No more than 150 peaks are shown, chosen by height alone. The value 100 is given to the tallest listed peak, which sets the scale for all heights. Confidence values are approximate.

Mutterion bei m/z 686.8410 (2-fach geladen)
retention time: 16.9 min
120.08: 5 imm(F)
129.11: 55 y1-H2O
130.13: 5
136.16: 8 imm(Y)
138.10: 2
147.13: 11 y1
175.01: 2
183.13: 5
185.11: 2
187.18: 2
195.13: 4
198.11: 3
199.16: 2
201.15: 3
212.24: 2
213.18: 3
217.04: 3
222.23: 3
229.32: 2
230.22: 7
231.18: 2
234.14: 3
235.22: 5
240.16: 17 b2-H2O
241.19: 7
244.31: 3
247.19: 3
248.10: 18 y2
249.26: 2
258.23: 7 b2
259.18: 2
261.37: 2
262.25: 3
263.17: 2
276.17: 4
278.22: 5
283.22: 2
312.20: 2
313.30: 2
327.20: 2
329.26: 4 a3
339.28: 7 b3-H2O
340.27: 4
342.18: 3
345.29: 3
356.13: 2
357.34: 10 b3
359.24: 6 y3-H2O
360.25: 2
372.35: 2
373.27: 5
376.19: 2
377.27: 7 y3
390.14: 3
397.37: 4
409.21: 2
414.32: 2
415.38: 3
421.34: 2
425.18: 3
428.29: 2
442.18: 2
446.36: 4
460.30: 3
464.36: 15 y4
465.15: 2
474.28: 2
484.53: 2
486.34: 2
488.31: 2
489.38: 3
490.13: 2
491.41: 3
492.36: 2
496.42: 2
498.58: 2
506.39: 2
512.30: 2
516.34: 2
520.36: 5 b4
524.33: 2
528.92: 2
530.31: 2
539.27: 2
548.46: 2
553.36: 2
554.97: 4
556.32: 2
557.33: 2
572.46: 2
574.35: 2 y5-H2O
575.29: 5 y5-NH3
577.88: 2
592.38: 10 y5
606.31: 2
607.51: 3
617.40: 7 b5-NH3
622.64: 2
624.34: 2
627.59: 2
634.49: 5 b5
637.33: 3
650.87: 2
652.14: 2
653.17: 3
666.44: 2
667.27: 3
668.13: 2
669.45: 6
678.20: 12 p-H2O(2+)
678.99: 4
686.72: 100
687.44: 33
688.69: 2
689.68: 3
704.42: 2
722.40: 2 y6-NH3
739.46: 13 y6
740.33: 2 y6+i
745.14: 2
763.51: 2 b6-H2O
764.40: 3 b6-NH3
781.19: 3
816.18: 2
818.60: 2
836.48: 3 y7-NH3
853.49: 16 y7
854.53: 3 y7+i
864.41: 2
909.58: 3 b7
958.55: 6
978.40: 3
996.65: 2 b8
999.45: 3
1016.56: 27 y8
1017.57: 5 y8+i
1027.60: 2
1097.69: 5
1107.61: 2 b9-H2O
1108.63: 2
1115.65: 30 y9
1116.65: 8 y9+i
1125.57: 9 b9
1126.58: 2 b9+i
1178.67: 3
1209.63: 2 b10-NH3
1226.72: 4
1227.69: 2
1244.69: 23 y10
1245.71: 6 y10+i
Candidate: KEVYNFQSETK, secure
Molecular formula: C61H93N15O21
Monoisotopic mass: 1371.6670 Da
Matched intensity: 47%
Bonds covered: 10 of 10
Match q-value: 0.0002
Protein match: Chaperone protein HtpG (htpG, P57555)
Measured neutral mass: 1371.667 Da
Stretches of unproven order: none

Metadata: Sample species: Buchnera aphidicola str. APS (Acyrthosiphon pisum). Experimental condition: strain: APS (symbiont of Acyrthosiphon pisum); material: Buchnera cells isolated from pea aphids; host: Acyrthosiphon pisum line LSR1, 4th instar. Proteins were cut into peptides with trypsin. Instrument | Orbitrap Fusion. MS2 resolution: low (0.5 m/z tolerance).